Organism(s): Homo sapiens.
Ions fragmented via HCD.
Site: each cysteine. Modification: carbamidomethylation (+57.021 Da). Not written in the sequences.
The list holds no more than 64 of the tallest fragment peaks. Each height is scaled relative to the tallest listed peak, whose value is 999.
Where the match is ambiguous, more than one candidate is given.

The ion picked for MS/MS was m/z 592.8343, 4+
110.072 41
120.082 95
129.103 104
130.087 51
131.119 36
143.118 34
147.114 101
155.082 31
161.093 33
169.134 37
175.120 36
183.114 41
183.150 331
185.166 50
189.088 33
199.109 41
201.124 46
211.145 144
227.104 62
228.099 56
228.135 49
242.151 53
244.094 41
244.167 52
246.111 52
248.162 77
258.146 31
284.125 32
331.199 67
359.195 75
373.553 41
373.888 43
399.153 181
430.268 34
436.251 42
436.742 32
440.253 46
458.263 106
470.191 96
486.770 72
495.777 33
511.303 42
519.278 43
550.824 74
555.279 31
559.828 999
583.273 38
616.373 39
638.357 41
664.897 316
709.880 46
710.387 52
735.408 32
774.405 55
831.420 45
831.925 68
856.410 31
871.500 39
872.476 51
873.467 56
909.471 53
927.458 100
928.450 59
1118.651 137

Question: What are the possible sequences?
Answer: TSGLVPEGDALPIPGAHRPGVVTK [secure, 99%]

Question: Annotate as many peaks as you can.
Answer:
110.072  imm. H
129.103  y1-H2O
130.087  y1-NH3
147.114  y1
155.082  int PG
161.093  a2
183.114  int VT-H2O
183.150  int LP-CO
189.088  b2
199.109  int PE-CO
201.124  int VT
211.145  int LP
227.104  int PE
228.099  b3-H2O
244.094  int GDA
246.111  b3
248.162  y2
258.146  int SGL
284.125  int PEG
331.199  a4
359.195  b4
373.553  y11+++
373.888  y11+++ M+1
399.153  int PEGD
430.268  a5
440.253  b5-H2O
458.263  b5
470.191  int PEGDA
511.303  y10++
519.278  int PGAHR
550.824  y11-H2O++
559.828  y11++
583.273  int PEGDAL
616.373  y12++
664.897  y13++
856.410  b9
1118.651  y11